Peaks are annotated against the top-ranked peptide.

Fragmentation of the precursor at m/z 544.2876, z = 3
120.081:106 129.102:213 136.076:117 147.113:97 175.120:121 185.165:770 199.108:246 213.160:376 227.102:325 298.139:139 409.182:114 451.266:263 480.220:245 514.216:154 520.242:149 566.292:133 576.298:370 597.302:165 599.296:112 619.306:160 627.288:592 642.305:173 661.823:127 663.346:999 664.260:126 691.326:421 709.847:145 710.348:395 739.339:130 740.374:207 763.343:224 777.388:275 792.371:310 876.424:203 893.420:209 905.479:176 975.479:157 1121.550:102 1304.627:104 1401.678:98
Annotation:
ion	m/z
y1+ +R	175.120
y3+ +LY	451.266
y4+ +D	566.292
y5+ +P	663.346
y6+ +N	777.388
y7+ +K	905.479
y9+ +TD	1121.550
y12++ +PEA	709.847
b2+ +IV	213.160
y12-NH3+	1401.678
a2+	185.165
internal-PEA	298.139
internal-PEATD	514.216
internal-PEATDK	642.305
imm(Y)	136.076
Top hit: IVPEATDKNPDLYR (very high, 99%)
Formula: C72H115N19O24
Explained intensity: 42%
Bond coverage: 8 of 13
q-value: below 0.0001
Species: Sordaria macrospora
Residues whose order the peaks leave open: I1-V2, P3-A5, T6-D7, L12-Y13
Probably co-isolated: AAHEAFITTDGGSLDK, charge 3, m/z 544.93; its peaks: y1+ 147.113, b4+ 409.182, b5+ 480.220, y6+ 576.298, b6+ 627.288, y7+ 691.326, b7+ 740.374, y8+ 792.371, y9+ 893.420

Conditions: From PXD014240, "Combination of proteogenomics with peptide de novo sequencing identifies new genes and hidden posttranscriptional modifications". The sample analysed here came from Sordaria macrospora. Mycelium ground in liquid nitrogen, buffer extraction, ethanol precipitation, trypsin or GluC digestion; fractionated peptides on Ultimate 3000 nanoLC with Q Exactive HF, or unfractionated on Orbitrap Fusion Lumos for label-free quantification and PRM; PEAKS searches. Conditions of this sample: strain: R19027 (wild type); genotype: wild type; genome: PRJNA391581; material: mycelium; time: 7 days; medium: BMM liquid medium; method: trypsin digestion, pH 8. The peptides come from proteins digested with trypsin.